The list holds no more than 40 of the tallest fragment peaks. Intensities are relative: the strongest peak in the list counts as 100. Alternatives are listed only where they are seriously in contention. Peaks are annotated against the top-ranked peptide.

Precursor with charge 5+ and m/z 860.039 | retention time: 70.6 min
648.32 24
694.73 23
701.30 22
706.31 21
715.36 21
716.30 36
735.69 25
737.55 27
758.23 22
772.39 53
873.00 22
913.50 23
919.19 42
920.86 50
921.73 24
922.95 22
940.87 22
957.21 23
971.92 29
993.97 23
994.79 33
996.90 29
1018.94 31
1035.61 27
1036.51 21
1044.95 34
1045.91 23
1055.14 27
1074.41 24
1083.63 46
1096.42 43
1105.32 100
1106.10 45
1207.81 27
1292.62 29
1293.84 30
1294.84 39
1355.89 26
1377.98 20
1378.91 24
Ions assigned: 648.32 -> y6, 735.69 -> y7 +S, 1105.32 -> y21++, 1293.84 -> y24++ +EFT, 1377.98 -> y26++ +PA, 919.19 -> y26+++, 1292.62 -> b12, 715.36 -> b13++ +H, 772.39 -> b14++ +L, 920.86 -> b17++ +PAE, 1044.95 -> b19++ +FT
First choice: LLSHC[+57.0215]LLVTLAAHLPAEFTPAVHASLDKFLASVSTVLTSK with a calcium ion in place of two protons (+37.947 Da); the site is not settled
Assignment confidence: toss-up, 40%
Alternative assignments: something unlisted, toss-up, 60%

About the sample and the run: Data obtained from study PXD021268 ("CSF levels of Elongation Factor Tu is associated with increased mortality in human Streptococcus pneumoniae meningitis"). Biological source: Homo sapiens. The sample: material: cerebrospinal fluid; clinical group: pneumococcal meningitis; time: hospital admission, before antibiotics. Enzymatic digestion was performed using trypsin. MS instrument: LTQ Orbitrap | fragmentation: CID. MS2 resolution: low (0.5 m/z tolerance).